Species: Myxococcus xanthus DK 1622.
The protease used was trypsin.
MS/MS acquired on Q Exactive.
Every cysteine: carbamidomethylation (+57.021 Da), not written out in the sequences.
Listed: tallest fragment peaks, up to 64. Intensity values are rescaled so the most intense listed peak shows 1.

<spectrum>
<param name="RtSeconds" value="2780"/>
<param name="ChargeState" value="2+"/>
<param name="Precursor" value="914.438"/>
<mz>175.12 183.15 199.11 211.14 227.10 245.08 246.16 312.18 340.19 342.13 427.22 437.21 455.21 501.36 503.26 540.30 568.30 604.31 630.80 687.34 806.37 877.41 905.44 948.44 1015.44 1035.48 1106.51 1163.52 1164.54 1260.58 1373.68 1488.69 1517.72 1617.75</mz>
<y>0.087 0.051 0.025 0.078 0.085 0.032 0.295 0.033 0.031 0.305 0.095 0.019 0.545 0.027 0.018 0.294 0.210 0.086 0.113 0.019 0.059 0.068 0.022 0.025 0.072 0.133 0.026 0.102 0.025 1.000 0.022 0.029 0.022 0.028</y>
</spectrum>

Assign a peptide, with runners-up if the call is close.
LPEDLPGASAASDTAADAR - 99%

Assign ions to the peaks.
175.12: y1 +R; 246.16: y2 +A; 503.26: y5 +AAD; 604.31: y6 +T; 806.37: y8 +SD; 877.41: y9 +A; 948.44: y10 +A; 1035.48: y11 +S; 1106.51: y12 +A; 1163.52: y13 +G; 1260.58: y14 +P; 630.80: y14^2; 1373.68: y15 +L; 687.34: y15^2; 1488.69: y16 +D; 1617.75: y17 +E; 211.14: b2 +LP; 340.19: b3 +E; 455.21: b4 +D; 568.30: b5 +L; 437.21: b4-H2O; 183.15: a2; 427.22: a4; 540.30: a5; 905.44: p-H2O^2; 199.11: int(PE-CO); 227.10: int(PE); 245.08: int(ED); 342.13: int(PED)

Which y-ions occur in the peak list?
y1, y2, y5, y6, y8, y9, y10, y11, y12, y13, y14, y15, y16 and y17.